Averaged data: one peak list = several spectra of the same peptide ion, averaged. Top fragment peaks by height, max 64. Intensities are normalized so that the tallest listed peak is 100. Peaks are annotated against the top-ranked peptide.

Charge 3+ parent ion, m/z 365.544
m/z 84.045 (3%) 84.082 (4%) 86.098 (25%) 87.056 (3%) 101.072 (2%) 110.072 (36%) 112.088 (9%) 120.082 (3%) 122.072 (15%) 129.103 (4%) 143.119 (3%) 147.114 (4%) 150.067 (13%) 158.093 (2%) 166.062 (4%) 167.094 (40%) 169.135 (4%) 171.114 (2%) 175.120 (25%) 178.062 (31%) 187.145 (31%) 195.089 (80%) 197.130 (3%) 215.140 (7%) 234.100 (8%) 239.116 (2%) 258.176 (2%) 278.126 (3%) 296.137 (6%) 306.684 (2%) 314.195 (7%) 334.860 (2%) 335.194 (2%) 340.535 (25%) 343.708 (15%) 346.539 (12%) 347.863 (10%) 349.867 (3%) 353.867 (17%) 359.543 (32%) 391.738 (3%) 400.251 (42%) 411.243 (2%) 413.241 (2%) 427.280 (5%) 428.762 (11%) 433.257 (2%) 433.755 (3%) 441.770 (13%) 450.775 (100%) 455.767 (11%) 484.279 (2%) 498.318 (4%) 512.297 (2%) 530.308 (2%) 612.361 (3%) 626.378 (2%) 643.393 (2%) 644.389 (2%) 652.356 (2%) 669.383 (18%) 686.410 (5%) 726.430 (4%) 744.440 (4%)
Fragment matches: 175.12 is y1+ | 258.18 is y4++ | 686.41 is y6+ | 343.71 is y6++ | 400.25 is y7++ | 450.78 is y8++ | 346.54 is y9+++ | 195.09 is b2+ | 296.14 is b3+ | 158.09 is y1-NH3+ | 314.20 is y2-NH3+ | 427.28 is y3-NH3+ | 498.32 is y4-NH3+ | 612.36 is y5-NH3+ | 306.68 is y5-NH3++ | 669.38 is y6-NH3+ | 335.19 is y6-NH3++ | 391.74 is y7-NH3++ | 441.77 is y8-H2O++ | 278.13 is b3-H2O+ | 167.09 is a2+ | 359.54 is parent-H2O+++ | 143.12 is internal-LG-CO | 171.11 is internal-LG | 187.15 is internal-TL-CO | 197.13 is internal-TL-H2O | 215.14 is internal-TL | 239.12 is internal-HT | 86.10 is immonium L/I | 87.06 is immonium N | 110.07 is immonium H | 112.09 is immonium R-NH3
Putative IDs:
1. GHTLGNALRR 99%
Modifications: none
Formula: C45H79N19O13
Intensity explained: 72%
Cleavages seen: 6 of 9
From protein: DNA-directed RNA polymerase subunit alpha (rpoA, P0A7Z4)
Residues: 36-45
Organism: Escherichia coli
Residues the ladder does not order: G5-N6, A7-R9

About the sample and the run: organism=Escherichia coli. The data were collected using HCD fragmentation.